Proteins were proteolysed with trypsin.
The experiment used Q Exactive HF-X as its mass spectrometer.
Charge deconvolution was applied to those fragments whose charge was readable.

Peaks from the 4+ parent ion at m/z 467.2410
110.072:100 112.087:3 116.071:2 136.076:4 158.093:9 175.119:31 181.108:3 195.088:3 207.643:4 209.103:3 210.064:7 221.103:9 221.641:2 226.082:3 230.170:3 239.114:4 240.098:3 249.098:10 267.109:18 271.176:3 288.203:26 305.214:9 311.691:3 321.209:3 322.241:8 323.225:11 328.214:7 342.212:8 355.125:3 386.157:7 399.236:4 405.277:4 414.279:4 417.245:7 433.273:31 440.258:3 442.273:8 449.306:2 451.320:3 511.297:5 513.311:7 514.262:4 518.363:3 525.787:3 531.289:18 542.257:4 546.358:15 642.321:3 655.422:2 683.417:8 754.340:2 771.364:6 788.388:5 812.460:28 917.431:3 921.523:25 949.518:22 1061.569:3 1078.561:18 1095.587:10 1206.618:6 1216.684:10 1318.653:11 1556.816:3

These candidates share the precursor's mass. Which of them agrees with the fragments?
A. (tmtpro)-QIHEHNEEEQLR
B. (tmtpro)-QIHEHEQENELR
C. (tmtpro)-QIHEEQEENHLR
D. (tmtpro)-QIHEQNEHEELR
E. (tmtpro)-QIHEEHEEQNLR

B

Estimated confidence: 99%
Assignments:
immonium H	110.072
y1	175.119
b1	433.273
b4	812.460
y2	288.203
a5	921.523
b5	949.518
y4	531.289
int. HE	267.109
b6	1078.561
b2	546.358
int. HE-H2O	249.098
y1-NH3	158.093
whole tag	305.214
b3++	342.212
b3	683.417
y3	417.245
b7	1206.618
y6-NH3	771.364
y6	788.388
y3-H2O	399.236
a1	405.277
y4-NH3	514.262
int. HE-CO	239.114
immonium R-NH3	112.087
y2-NH3	271.176
y5-H2O	642.321
a2	518.363
y7	917.431
a3	655.422